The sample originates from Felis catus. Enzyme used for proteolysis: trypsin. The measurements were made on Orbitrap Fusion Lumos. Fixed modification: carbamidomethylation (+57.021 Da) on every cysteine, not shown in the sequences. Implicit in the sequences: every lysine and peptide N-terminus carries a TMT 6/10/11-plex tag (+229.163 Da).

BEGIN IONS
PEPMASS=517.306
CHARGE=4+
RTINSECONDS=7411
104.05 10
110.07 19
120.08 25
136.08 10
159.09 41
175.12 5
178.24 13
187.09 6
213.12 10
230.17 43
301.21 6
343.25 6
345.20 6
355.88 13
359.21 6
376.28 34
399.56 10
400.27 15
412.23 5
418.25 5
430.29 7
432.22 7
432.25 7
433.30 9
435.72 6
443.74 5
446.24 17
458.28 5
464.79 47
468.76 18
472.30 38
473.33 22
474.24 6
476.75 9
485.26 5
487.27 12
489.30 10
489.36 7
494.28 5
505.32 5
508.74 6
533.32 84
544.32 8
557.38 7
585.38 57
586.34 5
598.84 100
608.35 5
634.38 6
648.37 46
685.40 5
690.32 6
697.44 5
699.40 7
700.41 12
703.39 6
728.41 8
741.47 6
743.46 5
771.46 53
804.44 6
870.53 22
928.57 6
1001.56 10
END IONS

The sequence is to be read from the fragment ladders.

Precursor m/z 517.306, charge 4+, neutral mass 2065.195 Da.

y series, read from the C-terminus, beginning at water plus a proton (19.018):
y1 376.28: +357.26 = K(+229.16)
y2 473.33: +97.05 = P
y ion 928.57: +455.24 = a gap, not read here
Taking the last y ion from MH+ leaves 1137.63 = a gap, not read here

Take a proton (1.007) as the start and read the b series from the N-terminus:
b1 343.25: +342.24 = L/I with the terminal +229.16
b2 472.30: +129.05 = E
b3 585.38: +113.08 = L/I
b4 771.46: +186.08 = W
b5 870.53: +99.07 = V
b6 1001.56: +131.03 = M

From b 1001.56, y 928.57 and the neutral mass: 137.08 = H

That gives LELWVMH{455.24}PK; these steps do not settle the rest. Leu and Ile weigh the same, so both are written L.

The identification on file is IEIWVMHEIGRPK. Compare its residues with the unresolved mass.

- EIGR: calculated 455.249, observed 455.24
Its calculated mass is 2065.191 Da, and the precursor gives 2065.195.

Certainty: firm
Peaks accounted for:
104.05  immonium M
110.07  immonium H
159.09  immonium W
230.17  tag ion
343.25  b1
355.88  y7³⁺
376.28  y1
399.56  y8³⁺
400.27  y5²⁺
464.79  y6²⁺
472.30  b2
473.33  y2
533.32  y7²⁺
557.38  a3
585.38  b3
598.84  y8²⁺
648.37  y9²⁺
743.46  a4
771.46  b4
870.53  b5
928.57  y6
1001.56  b6